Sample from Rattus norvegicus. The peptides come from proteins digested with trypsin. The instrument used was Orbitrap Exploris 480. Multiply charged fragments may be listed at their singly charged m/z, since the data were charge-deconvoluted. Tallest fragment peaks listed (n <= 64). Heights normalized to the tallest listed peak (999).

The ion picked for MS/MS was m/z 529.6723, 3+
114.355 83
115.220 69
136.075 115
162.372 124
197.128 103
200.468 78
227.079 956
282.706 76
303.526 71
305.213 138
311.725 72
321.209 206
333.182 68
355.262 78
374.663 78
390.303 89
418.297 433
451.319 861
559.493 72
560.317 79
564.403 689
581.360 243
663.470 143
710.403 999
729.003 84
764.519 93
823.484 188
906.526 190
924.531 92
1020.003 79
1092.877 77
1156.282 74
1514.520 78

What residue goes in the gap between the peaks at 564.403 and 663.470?
The gap comes to 99.067. The residue that fits is valine (V), residue mass 99.068.

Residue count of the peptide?
Length: 8 residues.

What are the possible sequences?
- [TMTpro]-IYELTVLK[TMTpro] (confidence 0.99)

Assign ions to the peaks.
136.075 -> immonium Y | 282.706 -> y2^2+ | 305.213 -> cleaved tag | 390.303 -> a1 | 418.297 -> b1 | 451.319 -> y1 | 564.403 -> y2 | 581.360 -> b2 | 663.470 -> y3 | 710.403 -> b3 | 764.519 -> y4 | 823.484 -> b4 | 906.526 -> b5-H2O | 924.531 -> b5

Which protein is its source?
CUGBP Elav-like family member 4 (Celf4, A0A8I5ZKE7), residues 80 to 87; the same sequence is also encoded elsewhere (other genes: 2).